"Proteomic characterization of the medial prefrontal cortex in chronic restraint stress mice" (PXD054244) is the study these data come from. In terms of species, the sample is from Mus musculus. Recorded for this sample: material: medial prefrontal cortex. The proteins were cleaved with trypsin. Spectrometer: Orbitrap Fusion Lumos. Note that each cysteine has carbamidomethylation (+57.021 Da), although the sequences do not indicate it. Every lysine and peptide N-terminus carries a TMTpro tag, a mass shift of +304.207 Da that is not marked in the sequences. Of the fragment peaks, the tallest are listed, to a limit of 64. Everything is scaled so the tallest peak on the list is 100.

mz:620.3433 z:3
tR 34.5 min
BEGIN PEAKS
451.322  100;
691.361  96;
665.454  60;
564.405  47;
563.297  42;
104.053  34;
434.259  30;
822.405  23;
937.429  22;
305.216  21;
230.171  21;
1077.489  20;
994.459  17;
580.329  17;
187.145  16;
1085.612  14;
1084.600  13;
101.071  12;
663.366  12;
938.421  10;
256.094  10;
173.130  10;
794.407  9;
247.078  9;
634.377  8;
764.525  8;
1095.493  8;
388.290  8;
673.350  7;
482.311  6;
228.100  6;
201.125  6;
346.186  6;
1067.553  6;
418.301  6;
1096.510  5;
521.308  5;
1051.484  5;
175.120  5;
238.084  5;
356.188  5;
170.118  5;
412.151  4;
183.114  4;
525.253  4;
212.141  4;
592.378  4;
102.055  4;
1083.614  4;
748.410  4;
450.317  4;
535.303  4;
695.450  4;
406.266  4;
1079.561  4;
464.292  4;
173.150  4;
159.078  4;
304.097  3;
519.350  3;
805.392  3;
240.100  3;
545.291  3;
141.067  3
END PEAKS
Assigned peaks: y1 451.32; b3 691.36; y3 665.45; y2 564.41; b2 563.30; Imm-M 104.05; b1 434.26; b4 822.41; b5 937.43; cleaved tag 305.22; b7-H2O 1077.49; b6 994.46; Imm-Q 101.07; a3 663.37; internal-TV-CO 173.13; a4 794.41; internal-MD 247.08; y4 764.53; b7 1095.49; b3-H2O 673.35; internal-TV 201.13; internal-TV-H2O 183.11; Imm-E 102.06; a2 535.30; a1 406.27; internal-GT 159.08; internal-MDG 304.10; b2-H2O 545.29; internal-GT-H2O 141.07
Sequence: EEQMDGTVTLK (very strong)
Modified residues: only the fixed ones
Calculated mass: 1858.0003 Da
Precursor mass error: +4.2 ppm
Intensity explained: 72%
Bonds covered: 10 of 10
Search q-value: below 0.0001
From protein: DNA damage-binding protein 1 (Ddb1, Q3U1J4)
Location: 288-298
Species: Mus musculus
Precursor neutral mass: 1858.008 Da
Order taken from the database: none